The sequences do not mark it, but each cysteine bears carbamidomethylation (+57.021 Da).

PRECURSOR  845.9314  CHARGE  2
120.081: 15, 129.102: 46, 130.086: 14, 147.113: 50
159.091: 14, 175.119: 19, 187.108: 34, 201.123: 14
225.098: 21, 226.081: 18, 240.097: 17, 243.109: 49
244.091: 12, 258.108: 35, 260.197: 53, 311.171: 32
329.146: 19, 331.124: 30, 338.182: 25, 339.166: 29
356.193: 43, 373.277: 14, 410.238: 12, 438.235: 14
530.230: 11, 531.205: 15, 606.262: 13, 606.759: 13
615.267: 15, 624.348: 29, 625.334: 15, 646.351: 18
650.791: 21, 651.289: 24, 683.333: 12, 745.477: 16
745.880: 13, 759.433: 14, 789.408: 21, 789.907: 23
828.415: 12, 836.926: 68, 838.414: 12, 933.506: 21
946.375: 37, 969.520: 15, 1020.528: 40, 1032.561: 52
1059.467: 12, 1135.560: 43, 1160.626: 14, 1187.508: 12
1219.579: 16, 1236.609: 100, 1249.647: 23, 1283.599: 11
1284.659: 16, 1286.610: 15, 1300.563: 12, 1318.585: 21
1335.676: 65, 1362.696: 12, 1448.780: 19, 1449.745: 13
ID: QNIVTDSSSLSAEAIR (firm)
Molecular formula: C69H119N21O28; Mass error: -3.0 ppm; Share of listed intensity explained: 39%; Backbone bonds with an ion: 9 of 15; From protein: Spectrin beta chain, non-erythrocytic 1 (SPTBN1, Q01082); Stretches of unproven order: Q1-N2, S11-I15
Fragment matches: 175.119 y1, 646.351 y6, 759.433 y7, 933.506 y9, 1020.528 y10, 1135.560 y11, 1236.609 y12, 1335.676 y13, 243.109 b2, 356.193 b3, 1219.579 y12-NH3, 225.098 b2-H2O, 226.081 b2-NH3, 338.182 b3-H2O, 339.166 b3-NH3, 438.235 b4-NH3, 836.926 p-H2O++

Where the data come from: Organism of origin: Homo sapiens. Recorded for this sample: run type: fraction series; strain: Hep3B; material: cells; health: hepatocellular carcinoma; method: Q Exactive, data-dependent LC-MS/MS; fraction: fraction 1. MS2 fragmentation method: HCD.